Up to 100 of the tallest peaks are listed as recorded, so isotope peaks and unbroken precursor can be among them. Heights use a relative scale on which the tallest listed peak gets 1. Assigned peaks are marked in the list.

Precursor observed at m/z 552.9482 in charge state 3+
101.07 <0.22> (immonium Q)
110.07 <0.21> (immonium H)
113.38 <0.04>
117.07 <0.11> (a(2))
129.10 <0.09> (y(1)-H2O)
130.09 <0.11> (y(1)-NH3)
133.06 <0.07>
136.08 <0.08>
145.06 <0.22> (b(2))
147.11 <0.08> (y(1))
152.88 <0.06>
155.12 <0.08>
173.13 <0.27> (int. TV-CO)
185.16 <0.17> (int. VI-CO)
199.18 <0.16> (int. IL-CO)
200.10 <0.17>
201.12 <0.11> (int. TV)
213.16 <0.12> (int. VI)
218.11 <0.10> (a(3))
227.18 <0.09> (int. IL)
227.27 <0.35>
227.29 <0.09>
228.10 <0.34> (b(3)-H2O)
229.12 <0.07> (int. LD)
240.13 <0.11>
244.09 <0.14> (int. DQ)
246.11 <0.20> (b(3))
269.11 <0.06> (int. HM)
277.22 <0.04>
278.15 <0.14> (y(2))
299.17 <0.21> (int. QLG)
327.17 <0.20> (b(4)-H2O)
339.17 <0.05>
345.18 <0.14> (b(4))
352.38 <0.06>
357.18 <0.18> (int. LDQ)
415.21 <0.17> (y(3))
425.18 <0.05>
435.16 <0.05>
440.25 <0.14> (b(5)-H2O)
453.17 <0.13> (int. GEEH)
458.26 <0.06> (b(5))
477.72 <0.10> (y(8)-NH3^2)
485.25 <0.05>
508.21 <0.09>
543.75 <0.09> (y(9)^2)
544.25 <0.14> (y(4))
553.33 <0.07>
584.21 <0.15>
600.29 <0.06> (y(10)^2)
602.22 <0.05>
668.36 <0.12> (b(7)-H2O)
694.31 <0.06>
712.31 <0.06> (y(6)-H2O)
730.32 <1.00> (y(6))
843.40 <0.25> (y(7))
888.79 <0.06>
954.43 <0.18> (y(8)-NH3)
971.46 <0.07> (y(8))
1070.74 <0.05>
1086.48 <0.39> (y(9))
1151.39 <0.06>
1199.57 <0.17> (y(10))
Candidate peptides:
1) SGTVILDQLGEEHMK: 0.99
PTMs: none
Chemical formula: C70H117N19O25S
Explained intensity: 78%
Backbone bonds with an ion: 12 of 14
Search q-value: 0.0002
Neutral mass: 1655.823 Da
Specificity: one end was not made by the enzyme
Order not shown by the fragments: S1-G2, G10-E11

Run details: The digestion used trypsin. Fragmentation type: HCD.